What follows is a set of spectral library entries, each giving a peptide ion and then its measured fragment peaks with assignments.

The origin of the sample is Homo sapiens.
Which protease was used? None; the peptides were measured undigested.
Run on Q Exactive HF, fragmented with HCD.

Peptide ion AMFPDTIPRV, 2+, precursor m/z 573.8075
81.881	1.9
83.760	1.9
84.045	7.0
84.081	18.2
86.097	91.3 = immonium L/I
88.604	2.9
89.060	4.2
91.453	2.0
99.947	1.7
101.060	3.3
101.071	4.8
102.055	6.1
104.054	2.2 = immonium M
110.072	6.3
120.081	100.0 = immonium F
120.086	3.3
127.087	32.3
129.066	2.7
129.102	25.0
132.102	20.1
133.086	5.9
135.733	1.8
136.076	6.6
139.803	2.1
141.102	3.3
143.118	3.2
155.081	3.0
157.134	2.3
159.066	2.4
171.113	2.5
173.129	8.6
175.090	58.4 = a2
175.097	1.4
177.140	1.9
185.092	7.3 = int. PD-CO
185.129	1.9
186.059	3.4
187.072	3.3
189.087	2.5 = int. DT-CO
201.087	3.9
201.123	5.1
203.085	67.1 = b2
203.102	2.2
213.087	14.2 = int. PD
215.139	3.5 = int. TI
217.082	2.1 = int. DT
217.134	7.3
230.472	2.1
231.098	2.2
231.171	2.1
233.165	2.3
238.492	2.0
240.135	2.2
241.083	4.1
242.150	2.8
243.134	3.2
245.186	6.7
246.802	2.0
247.109	2.0
251.122	3.1
252.772	2.4
256.093	4.3
296.125	2.6 = int. PDT-H2O
296.346	2.3
301.071	2.6
302.174	7.7
305.132	7.3
314.135	7.0 = int. PDT
315.363	2.7
349.696	8.3
350.154	2.5 = b3
354.214	10.8 = y3-NH3
360.154	2.3 = int. FPD
369.140	4.7
371.241	21.4 = y3
381.215	3.4
390.225	9.9 = y7-H2O(2+)
399.230	73.8 = y7(2+)
419.134	4.2
426.163	9.3
437.145	7.5
472.764	19.0 = y8(2+)
476.164	2.1
484.326	10.1 = y4
500.194	3.4
539.247	6.3
585.372	43.8 = y5
587.782	2.2
661.205	2.8
664.305	2.7
698.385	8.2
700.399	30.6 = y6
725.308	3.0
743.314	2.5
797.452	89.6 = y7
903.389	4.1
944.518	10.4 = y8
Assignment confidence: near certain